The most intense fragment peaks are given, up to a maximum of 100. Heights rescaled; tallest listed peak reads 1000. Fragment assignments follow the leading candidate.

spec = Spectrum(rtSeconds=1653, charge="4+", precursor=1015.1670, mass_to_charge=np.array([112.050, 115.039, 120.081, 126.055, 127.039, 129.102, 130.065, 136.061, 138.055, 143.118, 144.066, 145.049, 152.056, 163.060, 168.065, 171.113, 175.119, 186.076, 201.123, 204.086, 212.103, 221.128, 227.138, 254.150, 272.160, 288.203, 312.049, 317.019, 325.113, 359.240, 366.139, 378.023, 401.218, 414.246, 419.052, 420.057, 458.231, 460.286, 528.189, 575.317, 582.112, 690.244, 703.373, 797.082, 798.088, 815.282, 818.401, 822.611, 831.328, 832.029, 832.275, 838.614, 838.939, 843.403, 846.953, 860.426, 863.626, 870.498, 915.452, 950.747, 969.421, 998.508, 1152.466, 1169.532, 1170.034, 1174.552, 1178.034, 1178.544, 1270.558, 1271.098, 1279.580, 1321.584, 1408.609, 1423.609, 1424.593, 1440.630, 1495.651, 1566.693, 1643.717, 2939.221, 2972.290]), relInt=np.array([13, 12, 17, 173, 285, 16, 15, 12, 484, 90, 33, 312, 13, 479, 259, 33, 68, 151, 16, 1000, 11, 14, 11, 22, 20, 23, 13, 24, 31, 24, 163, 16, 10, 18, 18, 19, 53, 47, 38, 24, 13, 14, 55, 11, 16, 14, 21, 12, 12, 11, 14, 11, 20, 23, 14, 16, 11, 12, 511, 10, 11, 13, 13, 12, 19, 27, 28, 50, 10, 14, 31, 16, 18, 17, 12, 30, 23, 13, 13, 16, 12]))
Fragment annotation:
ion	m/z
y1	175.119
y2	288.203
y3	359.240
y4	460.286
y5	575.317
y6	703.373
y7	818.401
y8	915.452
y8++	458.231
y10	1174.552
y11	1321.584
y12	1408.609
y13	1495.651
y14	1566.693
b2	171.113
b3	272.160
b8	860.426
b13	1440.630
b3-H2O	254.150
b4-H2O	401.218
b8-NH3	843.403
b13-NH3	1423.609
a2	143.118
ox HexNAc fragment	138.055
ox HexNAc fragment	144.066
ox HexNAc-2H2O	168.065
ox HexNAc-H2O	186.076
ox HexNAc	204.086
ox HexHexNAc	366.139
ox Hex2HexNAc	528.189
Y0++	1178.034
Y1++	1279.580
immonium F	120.081
Y0++ 13C	1178.544
Interpretation: GLTFQQN[+1702.5813]ASSM[+15.9949]C[+57.0215]VPDQDTAIR (good)
Mods: an N-glycan of composition HexNAc2Hex8 on N7, oxidation on M11 and carbamidomethylation on C12
Share of listed intensity explained: 65%
Backbone bonds with an ion: 15 of 20
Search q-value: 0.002
Neutral mass: 4056.639 Da
Order not fixed by the main ion series: G1-L2, F4-N7, C12-V13

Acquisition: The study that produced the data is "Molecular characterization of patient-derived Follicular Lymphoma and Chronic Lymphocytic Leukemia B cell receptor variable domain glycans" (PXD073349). The sample was prepared from Homo sapiens. The sample: material: B cell receptor immunoglobulin (gel band); isotype: IgM. The digestion used trypsin. MS instrument: Orbitrap Exploris 480.